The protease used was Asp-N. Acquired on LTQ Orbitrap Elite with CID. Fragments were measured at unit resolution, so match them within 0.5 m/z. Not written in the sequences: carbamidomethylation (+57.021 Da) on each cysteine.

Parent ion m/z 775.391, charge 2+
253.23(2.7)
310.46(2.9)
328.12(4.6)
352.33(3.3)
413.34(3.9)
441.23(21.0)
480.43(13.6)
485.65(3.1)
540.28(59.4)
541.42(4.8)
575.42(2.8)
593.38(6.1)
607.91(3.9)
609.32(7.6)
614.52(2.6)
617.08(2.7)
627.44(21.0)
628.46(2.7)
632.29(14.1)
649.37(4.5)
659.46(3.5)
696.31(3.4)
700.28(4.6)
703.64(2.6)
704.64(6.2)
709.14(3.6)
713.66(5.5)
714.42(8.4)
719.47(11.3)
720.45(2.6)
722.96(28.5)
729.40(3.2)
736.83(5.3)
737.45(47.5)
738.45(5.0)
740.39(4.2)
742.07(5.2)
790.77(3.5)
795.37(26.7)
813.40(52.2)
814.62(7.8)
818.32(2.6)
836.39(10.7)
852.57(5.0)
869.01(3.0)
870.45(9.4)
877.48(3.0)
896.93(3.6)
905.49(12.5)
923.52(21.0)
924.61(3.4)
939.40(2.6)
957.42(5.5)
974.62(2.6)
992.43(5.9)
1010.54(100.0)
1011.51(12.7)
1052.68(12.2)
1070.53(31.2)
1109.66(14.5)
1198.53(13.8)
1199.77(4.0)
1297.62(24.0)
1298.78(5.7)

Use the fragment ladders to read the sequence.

Neutral precursor mass: 1548.767 Da, from m/z 775.391 at charge 2+.

y series, C-terminal end first, starting from the mass of water plus a proton (19.018):
y2 253.23: +234.21 = a gap that fits A + Y, or F + S, or H + P, or M(+15.99) + S (order open)
y3 352.33: +99.10 = V
y4 480.43: +128.10 = K/Q
y5 593.38: +112.95 = L/I
y7 737.45: +144.07 = a gap that fits G + S (order open)
y8 836.39: +98.94 = V
y9 923.52: +87.13 = S
y10 1010.54: +87.02 = S
y11 1109.66: +99.12 = V
From the end of the y ladder to the whole peptide (MH+): 440.11 = residues not identified by this step

b ladder as read from the N-terminus, with a proton (1.007) as the base:
b ion 328.12: +327.11 = residues not identified by this step
b ion 441.23: +113.11 = L/I
b ion 540.28: +99.05 = V
b ion 627.44: +87.16 = S
b ion 714.42: +86.98 = S
b ion 813.40: +98.98 = V
b ion 870.45: +57.05 = G
b ion 957.42: +86.97 = S
b ion 1070.53: +113.11 = L/I
b ion 1198.53: +128.00 = K/Q
b ion 1297.62: +99.09 = V
Last b ion to whole peptide (MH+, less water): 234.14 = a gap that fits A + Y, or F + S, or H + P, or M(+15.99) + S (order open)

These singly charged ions give only part of the sequence: <gap 327.11>LVSSVGSL(K/Q)V<gap 234.21>. Any L could be I.

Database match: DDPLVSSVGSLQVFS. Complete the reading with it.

Gap 327.11 -> DDP (327.107)
Gap 234.21 -> FS (234.100)
Total: 1548.767 Da calculated, 1548.767 Da from the precursor.

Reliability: almost certain, 99%
Peak assignments: 253.23 y2 | 352.33 y3 | 480.43 y4 | 593.38 y5 | 737.45 y7 | 836.39 y8 | 923.52 y9 | 1010.54 y10 | 1109.66 y11 | 328.12 b3 | 441.23 b4 | 540.28 b5 | 627.44 b6 | 714.42 b7 | 813.40 b8 | 870.45 b9 | 957.42 b10 | 1070.53 b11 | 1198.53 b12 | 1297.62 b13 | 575.42 y5-H2O | 719.47 y7-H2O | 905.49 y9-H2O | 992.43 y10-H2O | 609.32 b6-H2O | 696.31 b7-H2O | 795.37 b8-H2O | 852.57 b9-H2O | 939.40 b10-H2O | 1052.68 b11-H2O | 413.34 a4 | 541.42 b5 13C | 628.46 b6 13C | 738.45 y7 13C | 924.61 y9 13C | 1011.51 y10 13C | 1298.78 b13 13C